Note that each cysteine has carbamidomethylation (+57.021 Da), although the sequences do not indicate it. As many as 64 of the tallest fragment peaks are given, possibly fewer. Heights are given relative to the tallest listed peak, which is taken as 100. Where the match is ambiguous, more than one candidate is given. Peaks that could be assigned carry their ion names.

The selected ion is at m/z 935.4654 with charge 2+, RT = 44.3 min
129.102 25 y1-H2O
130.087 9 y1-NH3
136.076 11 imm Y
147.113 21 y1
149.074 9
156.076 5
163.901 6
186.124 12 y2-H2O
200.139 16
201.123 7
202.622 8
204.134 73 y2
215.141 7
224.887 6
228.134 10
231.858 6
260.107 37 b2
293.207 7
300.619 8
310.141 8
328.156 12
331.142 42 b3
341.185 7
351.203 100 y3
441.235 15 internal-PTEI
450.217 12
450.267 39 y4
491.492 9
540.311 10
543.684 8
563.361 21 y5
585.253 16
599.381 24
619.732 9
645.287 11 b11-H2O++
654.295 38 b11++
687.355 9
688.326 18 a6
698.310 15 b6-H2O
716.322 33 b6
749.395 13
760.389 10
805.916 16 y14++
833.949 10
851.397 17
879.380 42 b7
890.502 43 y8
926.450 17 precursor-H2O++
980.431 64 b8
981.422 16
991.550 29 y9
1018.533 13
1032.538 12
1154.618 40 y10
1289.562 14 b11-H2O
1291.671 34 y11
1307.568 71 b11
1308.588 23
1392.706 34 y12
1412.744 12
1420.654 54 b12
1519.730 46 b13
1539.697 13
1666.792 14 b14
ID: MQAFTHYTPTEIVFGK
Reliability: firm, 99%
Modifications: none | Formula: C87H128N20O24S | Monoisotopic mass: 1868.9131 Da | Error: +1.7 ppm | Cleavages seen: 12 of 15 | Source protein: Alcohol dehydrogenase, iron-dependent (ANACAC_01728, B0MDT5) | Residues: 3-18 | Species: Anaerostipes caccae | Measured neutral mass: 1868.916 Da | Order not shown by the fragments: M1-Q2, P9-E11

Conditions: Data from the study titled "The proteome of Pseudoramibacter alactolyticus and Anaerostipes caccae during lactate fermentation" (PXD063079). Species in the dataset: Anaerostipes caccae and Pseudoramibacter alactolyticus. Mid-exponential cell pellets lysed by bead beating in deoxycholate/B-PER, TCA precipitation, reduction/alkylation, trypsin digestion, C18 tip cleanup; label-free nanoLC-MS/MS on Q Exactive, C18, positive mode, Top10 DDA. Experimental condition: material: cells; time: mid-exponential phase. Digested with trypsin. Data were collected with HCD fragmentation on Q Exactive.